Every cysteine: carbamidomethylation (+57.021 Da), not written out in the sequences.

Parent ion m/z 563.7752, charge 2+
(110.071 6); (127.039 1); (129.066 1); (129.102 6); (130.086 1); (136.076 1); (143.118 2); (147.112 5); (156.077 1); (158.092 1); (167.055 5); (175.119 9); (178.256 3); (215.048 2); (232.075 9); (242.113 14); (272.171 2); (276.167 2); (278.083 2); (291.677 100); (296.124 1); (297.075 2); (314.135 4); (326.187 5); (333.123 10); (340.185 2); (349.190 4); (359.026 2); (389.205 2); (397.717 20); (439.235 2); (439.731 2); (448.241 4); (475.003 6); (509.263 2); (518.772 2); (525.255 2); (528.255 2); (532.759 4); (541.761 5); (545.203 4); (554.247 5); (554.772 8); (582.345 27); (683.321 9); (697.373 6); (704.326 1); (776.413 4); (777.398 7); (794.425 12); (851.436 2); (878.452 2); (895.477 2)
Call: ACTPDGPRPR
Posterior probability: 0.99
Modified residues: only the fixed ones; Calculated mass: 1125.5349 Da; Precursor mass error: +0.8 ppm; Share of listed intensity explained: 71%; Cleavages seen: 7 of 9; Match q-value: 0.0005; Source protein: von Willebrand factor A domain-containing protein 1 (VWA1, Q6PCB0); Location: 419-428; Observed mass: 1125.536 Da
Ions assigned: y1-NH3 = 158.092; y1 = 175.119; b2 = 232.075; y2 = 272.171; y5^2+ = 291.677; TPD-H2O internal = 296.124; TPD internal = 314.135; b3 = 333.123; y6-H2O^2+ = 340.185; y6^2+ = 349.190; y7-NH3^2+ = 389.205; y7^2+ = 397.717; y8-H2O^2+ = 439.235; y8-NH3^2+ = 439.731; y8^2+ = 448.241; y9^2+ = 528.255; b5 = 545.203; p-H2O^2+ = 554.772; y5 = 582.345; y6 = 697.373; y7-H2O = 776.413; y7-NH3 = 777.398; y7 = 794.425; y8-NH3 = 878.452; y8 = 895.477

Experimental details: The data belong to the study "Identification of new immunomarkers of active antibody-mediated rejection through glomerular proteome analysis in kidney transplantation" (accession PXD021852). The sample comes from Homo sapiens. Sample conditions: material: laser-microdissected glomeruli from FFPE kidney allograft biopsy. Digestion was done with trypsin. Which instrument? Orbitrap Fusion Lumos.